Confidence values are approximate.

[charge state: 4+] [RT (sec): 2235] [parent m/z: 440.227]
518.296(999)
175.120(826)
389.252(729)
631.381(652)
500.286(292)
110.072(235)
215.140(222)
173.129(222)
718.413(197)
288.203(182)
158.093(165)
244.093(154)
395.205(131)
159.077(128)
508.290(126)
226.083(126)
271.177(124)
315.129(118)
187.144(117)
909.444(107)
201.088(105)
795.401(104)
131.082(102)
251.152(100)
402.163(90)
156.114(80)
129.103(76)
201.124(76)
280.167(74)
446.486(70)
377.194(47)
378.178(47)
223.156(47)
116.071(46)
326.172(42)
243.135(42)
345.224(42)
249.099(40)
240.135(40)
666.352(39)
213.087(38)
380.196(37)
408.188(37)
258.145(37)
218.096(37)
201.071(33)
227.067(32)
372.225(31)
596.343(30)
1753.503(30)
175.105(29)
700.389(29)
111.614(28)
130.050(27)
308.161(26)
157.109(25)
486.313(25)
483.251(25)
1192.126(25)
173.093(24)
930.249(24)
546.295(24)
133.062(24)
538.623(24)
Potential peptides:
* KEHISAENMSLETLR	0.99
Formula: C73H124N22O26S
Calculated mass: 1756.8778 Da
Cleavages seen: 12 of 14
Source protein: DNA repair protein XRCC4 (XRCC4, Q13426)
Organism: Homo sapiens
Neutral mass: 1756.879 Da
Stretches of unproven order: K1-E2, S5-A6
Peaks accounted for:
110.072  H immonium
131.082  int(SA-CO)
157.109  y1-H2O+
158.093  y1-NH3+
159.077  int(SA)
173.093  int(AE-CO)
173.129  int(IS-CO)
175.120  y1+
187.144  int(TL-CO)
201.088  int(AE)
201.124  int(IS)
215.140  int(TL)
223.156  int(HI-CO)
226.083  int(EN-H2O)
240.135  b2-H2O+
243.135  int(LE)
244.093  int(EN)
251.152  int(HI)
258.145  b2+
271.177  y2-NH3+
288.203  y2+
315.129  int(AEN)
372.225  y3-NH3+
377.194  b3-H2O+
378.178  b3-NH3+
380.196  int(EHI)
389.252  y3+
395.205  b3+
402.163  int(SAEN)
500.286  y4-H2O+
508.290  b4+
518.296  y4+
631.381  y5+
666.352  b6+
718.413  y6+
795.401  b7+
909.444  b8+

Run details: Organism: Homo sapiens. The digesting enzyme was trypsin. Frag. method: HCD.